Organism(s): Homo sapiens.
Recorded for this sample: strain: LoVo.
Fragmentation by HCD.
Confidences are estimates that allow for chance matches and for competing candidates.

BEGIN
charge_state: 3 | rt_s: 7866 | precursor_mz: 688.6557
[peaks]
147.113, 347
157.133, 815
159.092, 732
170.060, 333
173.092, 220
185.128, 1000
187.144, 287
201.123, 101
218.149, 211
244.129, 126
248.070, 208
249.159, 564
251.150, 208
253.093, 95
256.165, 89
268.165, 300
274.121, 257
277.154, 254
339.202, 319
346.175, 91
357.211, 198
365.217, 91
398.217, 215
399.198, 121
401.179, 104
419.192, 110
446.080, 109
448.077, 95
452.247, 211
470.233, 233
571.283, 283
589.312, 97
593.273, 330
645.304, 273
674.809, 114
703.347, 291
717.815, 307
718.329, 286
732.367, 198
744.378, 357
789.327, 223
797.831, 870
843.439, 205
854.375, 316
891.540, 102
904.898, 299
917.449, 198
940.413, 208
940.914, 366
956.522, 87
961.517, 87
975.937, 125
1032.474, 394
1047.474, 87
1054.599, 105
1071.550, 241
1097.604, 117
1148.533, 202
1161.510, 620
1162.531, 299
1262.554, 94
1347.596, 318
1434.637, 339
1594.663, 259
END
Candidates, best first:
#1 LAATIC[Carbamidomethyl]SWEDDVNHSFAK	confident
Modifications: carbamidomethylation on C6 | Precursor mass error: +1.7 ppm | Share of listed intensity explained: 61% | Source protein: Anillin (ANLN, Q9NQW6) | Species: Homo sapiens | Order taken from the database: none
Fragment assignments: y1 at 147.11; y2 at 218.15; y3 at 365.22; y4 at 452.25; y5 at 589.31; y6 at 703.35; y8 at 917.45; y10 at 1161.51; y11 at 1347.60; y12 at 1434.64; y12 2+ at 717.82; y13 at 1594.66; y13 2+ at 797.83; y14 2+ at 854.38; y15 2+ at 904.90; y16 2+ at 940.41; y17 2+ at 975.94; b2 at 185.13; b3 at 256.17; b4 at 357.21; b9 at 1032.47; b11 at 1262.55; y2-NH3 at 201.12; y13-NH3 2+ at 789.33; b4-H2O at 339.20; a2 at 157.13; int. AT at 173.09; int. AAT at 244.13; int. C[Carbamidomethyl]S at 248.07; int. IC[Carbamidomethyl] at 274.12; imm(W) at 159.09; y16 2+ M+1 at 940.91